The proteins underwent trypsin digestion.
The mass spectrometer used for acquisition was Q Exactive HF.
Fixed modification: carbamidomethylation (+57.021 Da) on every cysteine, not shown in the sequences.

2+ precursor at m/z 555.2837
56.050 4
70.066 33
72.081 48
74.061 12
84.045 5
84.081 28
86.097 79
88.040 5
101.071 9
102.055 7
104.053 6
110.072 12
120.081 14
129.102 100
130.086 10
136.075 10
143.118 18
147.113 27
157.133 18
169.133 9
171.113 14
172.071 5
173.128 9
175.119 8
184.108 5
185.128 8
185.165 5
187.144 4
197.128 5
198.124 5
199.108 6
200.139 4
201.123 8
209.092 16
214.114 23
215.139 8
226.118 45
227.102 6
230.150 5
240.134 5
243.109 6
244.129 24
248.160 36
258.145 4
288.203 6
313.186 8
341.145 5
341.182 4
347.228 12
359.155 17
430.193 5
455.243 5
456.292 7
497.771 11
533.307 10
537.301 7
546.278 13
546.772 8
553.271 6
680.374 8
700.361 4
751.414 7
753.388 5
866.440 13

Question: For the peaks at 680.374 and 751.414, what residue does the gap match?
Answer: Difference 71.040, in line with alanine (A) (residue mass 71.037).

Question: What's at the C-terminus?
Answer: Lysine, symbol K.

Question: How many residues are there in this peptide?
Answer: A total of 9 residues.

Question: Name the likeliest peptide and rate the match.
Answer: DKDAFWVTK, 99%

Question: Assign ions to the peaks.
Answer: {"147.113": "y1", "248.160": "y2", "347.228": "y3", "533.307": "y4", "680.374": "y5", "751.414": "y6", "866.440": "y7", "497.771": "y8^2+", "244.129": "b2", "359.155": "b3", "430.193": "b4", "129.102": "y1-H2O", "130.086": "y1-NH3", "230.150": "y2-H2O", "226.118": "b2-H2O", "227.102": "b2-NH3", "341.145": "b3-H2O", "88.040": "a1", "546.278": "precursor-H2O^2+", "546.772": "precursor-NH3^2+", "72.081": "immonium V", "74.061": "immonium T", "84.081": "immonium K-NH3", "120.081": "immonium F"}

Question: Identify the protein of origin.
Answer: Actin binding protein (CNAG_04196, J9VRR4), residues 364 to 372.

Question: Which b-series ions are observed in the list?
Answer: b2, b3 and b4.